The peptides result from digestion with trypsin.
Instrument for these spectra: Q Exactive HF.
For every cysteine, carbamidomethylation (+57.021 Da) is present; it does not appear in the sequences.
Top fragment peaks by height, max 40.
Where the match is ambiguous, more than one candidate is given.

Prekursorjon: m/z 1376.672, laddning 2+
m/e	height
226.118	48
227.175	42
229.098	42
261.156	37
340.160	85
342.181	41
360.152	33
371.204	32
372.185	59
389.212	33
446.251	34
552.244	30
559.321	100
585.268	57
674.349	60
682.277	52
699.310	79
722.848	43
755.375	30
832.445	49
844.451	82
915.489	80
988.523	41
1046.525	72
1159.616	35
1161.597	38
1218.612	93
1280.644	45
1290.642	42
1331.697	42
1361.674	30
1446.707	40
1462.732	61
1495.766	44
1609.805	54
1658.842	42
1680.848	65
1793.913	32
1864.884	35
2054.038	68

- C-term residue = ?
  Lysine (K).

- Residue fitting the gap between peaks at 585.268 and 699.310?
  Measured gap 114.042 versus residue mass 114.043: a match to asparagine (N).

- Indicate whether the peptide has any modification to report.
  No reportable modification.

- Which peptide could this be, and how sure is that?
  FPDPGANPYLAFTAMLMAGLDGIQNK (confidence 99%)

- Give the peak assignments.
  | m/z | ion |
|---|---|
| 261.156 | y2 |
| 389.212 | y3 |
| 559.321 | y5 |
| 674.349 | y6 |
| 844.451 | y8 |
| 915.489 | y9 |
| 1046.525 | y10 |
| 1159.616 | y11 |
| 1290.642 | y12 |
| 1361.674 | y13 |
| 1462.732 | y14 |
| 1609.805 | y15 |
| 1680.848 | y16 |
| 1793.913 | y17 |
| 2054.038 | y19 |
| 360.152 | b3 |
| 585.268 | b6 |
| 699.310 | b7 |
| 371.204 | y3-H2O |
| 372.185 | y3-NH3 |
| 682.277 | b7-NH3 |
| 226.118 | internal PGA |
| 340.160 | internal PGAN |
| 552.244 | internal PDPGAN |

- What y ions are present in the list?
  y2, y3, y5, y6, y8, y9, y10, y11, y12, y13, y14, y15, y16, y17 and y19.

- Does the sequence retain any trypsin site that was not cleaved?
  Missed sites: 0.

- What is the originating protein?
  Glutamine synthetase (SAMN04488557_1075, A0A1I7N2D0, Hyphomicrobium facile), residues 361 to 386.

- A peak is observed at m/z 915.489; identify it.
  The signal at m/z 915.489 corresponds to y9, namely the last 9 residues (AGLDGIQNK), charge 1+.